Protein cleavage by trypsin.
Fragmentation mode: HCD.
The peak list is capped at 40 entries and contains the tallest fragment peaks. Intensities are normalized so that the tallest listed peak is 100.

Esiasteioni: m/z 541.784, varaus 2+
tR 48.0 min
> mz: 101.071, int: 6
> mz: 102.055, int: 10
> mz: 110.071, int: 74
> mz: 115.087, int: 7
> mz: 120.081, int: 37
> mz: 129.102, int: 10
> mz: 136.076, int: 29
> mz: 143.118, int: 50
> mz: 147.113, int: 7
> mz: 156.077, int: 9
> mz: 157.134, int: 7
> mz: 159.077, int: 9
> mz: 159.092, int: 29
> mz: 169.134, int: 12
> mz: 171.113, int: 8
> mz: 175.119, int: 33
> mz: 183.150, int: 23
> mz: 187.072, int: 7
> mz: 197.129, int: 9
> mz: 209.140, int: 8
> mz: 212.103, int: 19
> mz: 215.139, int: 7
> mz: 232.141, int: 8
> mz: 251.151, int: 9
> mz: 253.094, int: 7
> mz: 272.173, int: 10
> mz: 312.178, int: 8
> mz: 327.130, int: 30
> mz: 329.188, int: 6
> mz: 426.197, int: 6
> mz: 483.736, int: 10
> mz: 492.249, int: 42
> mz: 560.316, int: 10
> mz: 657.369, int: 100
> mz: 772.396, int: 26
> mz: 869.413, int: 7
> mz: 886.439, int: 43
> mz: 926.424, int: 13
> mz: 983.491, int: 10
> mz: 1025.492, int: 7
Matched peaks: 175.119 -> y(1) | 232.141 -> y(2) | 560.316 -> y(5) | 657.369 -> y(6) | 329.188 -> y(6)^2 | 772.396 -> y(7) | 886.439 -> y(8) | 983.491 -> y(9) | 492.249 -> y(9)^2 | 197.129 -> b(2) | 426.197 -> b(4) | 869.413 -> y(8)-NH3 | 483.736 -> y(9)-NH3^2 | 169.134 -> a(2) | 143.118 -> internal-LG-CO | 171.113 -> internal-LG | 212.103 -> internal-PN | 327.130 -> internal-PND
Ranking:
1) VPNDPTNLGR (near certain, 99%)
Mods: none | Elemental formula: C45H75N15O16 | Order not fixed by the main ion series: T6-L8